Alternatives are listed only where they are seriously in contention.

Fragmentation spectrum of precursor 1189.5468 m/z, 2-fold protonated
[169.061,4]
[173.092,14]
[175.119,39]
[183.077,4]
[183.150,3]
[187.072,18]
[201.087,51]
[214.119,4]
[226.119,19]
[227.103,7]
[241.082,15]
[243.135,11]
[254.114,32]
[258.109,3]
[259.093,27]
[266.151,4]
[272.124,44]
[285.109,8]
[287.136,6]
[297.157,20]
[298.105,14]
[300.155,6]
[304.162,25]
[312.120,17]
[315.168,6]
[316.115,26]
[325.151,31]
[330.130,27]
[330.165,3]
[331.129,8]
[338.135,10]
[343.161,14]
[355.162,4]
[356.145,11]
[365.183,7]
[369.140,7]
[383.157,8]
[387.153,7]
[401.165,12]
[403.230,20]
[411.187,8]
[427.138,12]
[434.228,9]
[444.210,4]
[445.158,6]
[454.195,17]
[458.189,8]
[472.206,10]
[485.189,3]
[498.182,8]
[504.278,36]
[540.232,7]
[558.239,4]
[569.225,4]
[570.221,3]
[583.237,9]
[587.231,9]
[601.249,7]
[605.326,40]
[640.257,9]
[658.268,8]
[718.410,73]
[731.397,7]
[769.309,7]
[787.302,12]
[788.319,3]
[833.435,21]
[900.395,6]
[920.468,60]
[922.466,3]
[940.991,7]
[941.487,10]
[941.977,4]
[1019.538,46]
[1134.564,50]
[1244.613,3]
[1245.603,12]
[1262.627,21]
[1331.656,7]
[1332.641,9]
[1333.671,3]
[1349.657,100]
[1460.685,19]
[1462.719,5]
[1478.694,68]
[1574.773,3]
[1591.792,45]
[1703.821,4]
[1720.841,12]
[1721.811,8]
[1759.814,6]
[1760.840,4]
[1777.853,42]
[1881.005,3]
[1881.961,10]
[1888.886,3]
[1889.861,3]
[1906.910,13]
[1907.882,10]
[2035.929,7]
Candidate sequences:
* EAAAEEGELESQDVSDLTTVER [confident, 99%]
Mods: none | Theoretical neutral mass: 2377.0769 Da | Explained intensity: 82% | Backbone bonds with an ion: 20 of 21 | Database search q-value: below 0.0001
Marked peaks: 169.061 int. EG-H2O; 173.092 a2; 175.119 y1; 183.077 b2-H2O; 187.072 int. EG; 201.087 b2; 214.119 int. AAA; 241.082 int. EE-H2O; 243.135 int. EL; 254.114 b3-H2O; 259.093 int. EE; 272.124 b3; 287.136 y2-NH3; 298.105 int. EEG-H2O; 300.155 int. GEL; 304.162 y2; 312.120 int. AEE-H2O; 315.168 a4; 316.115 int. EEG; 325.151 b4-H2O; 330.130 int. AEE; 330.165 int. LES; 343.161 b4; 387.153 int. AEEG; 401.165 int. AAEE; 403.230 y3; 444.210 a5; 445.158 int. EEGE; 454.195 b5-H2O; 472.206 b5; 504.278 y4; 583.237 b6-H2O; 601.249 b6; 605.326 y5; 640.257 b7-H2O; 658.268 b7; 718.410 y6; 769.309 b8-H2O; 787.302 b8; 833.435 y7; 900.395 b9; 920.468 y8; 1019.538 y9; 1134.564 y10; 1244.613 y11-H2O; 1245.603 y11-NH3; 1262.627 y11; 1331.656 y12-H2O; 1332.641 y12-NH3; 1349.657 y12; 1460.685 y13-H2O; 1478.694 y13; 1574.773 y14-NH3; 1591.792 y14; 1720.841 y15; 1760.840 y16-NH3; 1777.853 y16; 1888.886 y17-H2O; 1889.861 y17-NH3; 1906.910 y17; 2035.929 y18

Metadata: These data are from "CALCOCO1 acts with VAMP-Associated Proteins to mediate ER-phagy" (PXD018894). Biological source: Homo sapiens. The sample: strain: Flp-In T-REx HEK293; material: cell lysate; genotype: stable expression of EGFP-CALCOCO1; treatment: bait: EGFP-CALCOCO1; extract: GFP immunoprecipitate. Protease for the digest: trypsin. Instrument: Q Exactive (fragmentation by HCD).